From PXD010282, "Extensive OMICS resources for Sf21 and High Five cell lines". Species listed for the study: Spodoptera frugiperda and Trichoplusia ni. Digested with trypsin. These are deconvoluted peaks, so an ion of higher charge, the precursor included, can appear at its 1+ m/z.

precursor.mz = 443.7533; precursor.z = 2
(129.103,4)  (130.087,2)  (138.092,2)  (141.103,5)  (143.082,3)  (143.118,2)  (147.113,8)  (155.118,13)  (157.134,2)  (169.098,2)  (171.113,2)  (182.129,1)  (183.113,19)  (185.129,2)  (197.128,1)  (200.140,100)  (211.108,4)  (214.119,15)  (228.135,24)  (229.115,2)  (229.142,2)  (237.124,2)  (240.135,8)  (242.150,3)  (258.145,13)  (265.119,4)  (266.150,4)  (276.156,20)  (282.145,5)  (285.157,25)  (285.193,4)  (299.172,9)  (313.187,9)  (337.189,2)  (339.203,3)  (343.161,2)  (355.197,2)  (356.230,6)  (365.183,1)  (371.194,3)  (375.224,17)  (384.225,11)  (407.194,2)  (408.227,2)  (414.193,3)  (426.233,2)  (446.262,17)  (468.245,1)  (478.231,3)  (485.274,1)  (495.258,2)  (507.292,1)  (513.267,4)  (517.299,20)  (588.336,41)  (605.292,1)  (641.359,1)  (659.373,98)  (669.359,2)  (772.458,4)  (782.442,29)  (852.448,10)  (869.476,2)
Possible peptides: {"NLAAAAVEK": "50%", "NIAAAAVEK": "50%"}
Leucine and isoleucine cannot be told apart here.
Peak assignments, taking the likeliest candidate: 129.103 y1-H2O; 130.087 y1-NH3; 143.082 int AA; 143.118 int AV-CO; 147.113 y1; 157.134 int LA-CO; 171.113 int AV; 185.129 int LA; 200.140 a2; 211.108 b2-NH3; 214.119 int AAA; 228.135 b2; 242.150 int AAV; 258.145 y2-H2O; 276.156 y2; 282.145 b3-NH3; 285.157 int AAAA; 299.172 b3; 313.187 int AAAV; 371.194 int AAVE; 375.224 y3; 446.262 y4; 495.258 b6-NH3; 517.299 y5; 588.336 y6; 641.359 y7-H2O; 659.373 y7; 772.458 y8